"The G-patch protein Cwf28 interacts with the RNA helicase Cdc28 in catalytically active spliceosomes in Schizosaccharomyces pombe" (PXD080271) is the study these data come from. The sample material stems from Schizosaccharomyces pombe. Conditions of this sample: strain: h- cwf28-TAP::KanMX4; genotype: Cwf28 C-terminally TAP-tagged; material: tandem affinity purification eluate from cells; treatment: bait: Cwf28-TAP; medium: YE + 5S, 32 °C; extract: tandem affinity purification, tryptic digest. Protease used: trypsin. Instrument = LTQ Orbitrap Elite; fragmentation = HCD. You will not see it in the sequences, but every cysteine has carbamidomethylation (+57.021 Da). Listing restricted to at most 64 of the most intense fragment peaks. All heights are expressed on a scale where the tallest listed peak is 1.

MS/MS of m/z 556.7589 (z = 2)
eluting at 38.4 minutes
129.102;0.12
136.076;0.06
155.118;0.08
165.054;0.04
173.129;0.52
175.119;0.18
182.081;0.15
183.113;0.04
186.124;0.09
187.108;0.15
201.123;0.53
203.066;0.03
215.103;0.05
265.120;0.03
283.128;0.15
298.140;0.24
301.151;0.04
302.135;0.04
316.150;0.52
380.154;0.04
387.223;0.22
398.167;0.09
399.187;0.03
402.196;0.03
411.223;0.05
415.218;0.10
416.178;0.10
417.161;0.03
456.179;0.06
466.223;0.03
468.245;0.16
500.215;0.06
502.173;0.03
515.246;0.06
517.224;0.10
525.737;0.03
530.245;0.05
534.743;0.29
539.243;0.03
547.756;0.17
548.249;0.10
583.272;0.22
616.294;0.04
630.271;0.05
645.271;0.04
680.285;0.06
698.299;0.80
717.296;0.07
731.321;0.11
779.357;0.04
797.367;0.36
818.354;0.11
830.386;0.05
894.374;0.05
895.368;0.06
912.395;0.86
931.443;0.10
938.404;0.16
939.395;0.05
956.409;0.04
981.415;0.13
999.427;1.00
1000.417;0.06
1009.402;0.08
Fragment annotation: 182.081 [y1], 283.128 [y2], 411.223 [y3], 468.245 [y4], 583.272 [y5], 698.299 [y6], 797.367 [y7], 399.187 [y7++], 912.395 [y8], 999.427 [y9], 500.215 [y9++], 201.123 [b2], 316.150 [b3], 415.218 [b4], 530.245 [b5], 645.271 [b6], 830.386 [b8], 931.443 [b9], 466.223 [b9++], 265.120 [y2-H2O], 680.285 [y6-H2O], 779.357 [y7-H2O], 895.368 [y8-NH3], 981.415 [y9-H2O], 183.113 [b2-H2O], 298.140 [b3-H2O], 173.129 [a2], 387.223 [a4], 547.756 [parent-H2O++], 548.249 [parent-NH3++], 186.124 [int. GK], 187.108 [int. DV-CO], 203.066 [int. SD], 215.103 [int. DV], 301.151 [int. DGK], 302.135 [int. SDV], 402.196 [int. DGKT], 416.178 [int. DDGK], 417.161 [int. SDVD], 136.076 [immonium Y]
Peptide candidates:
1) LSDVDDGKTY (99%)
Modified residues: none; Chemical formula: C47H73N11O20; Theoretical neutral mass: 1111.5033 Da; Mass error: -0.1 ppm; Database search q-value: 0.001; Neutral mass: 1111.503 Da; Termini: one end was not made by the enzyme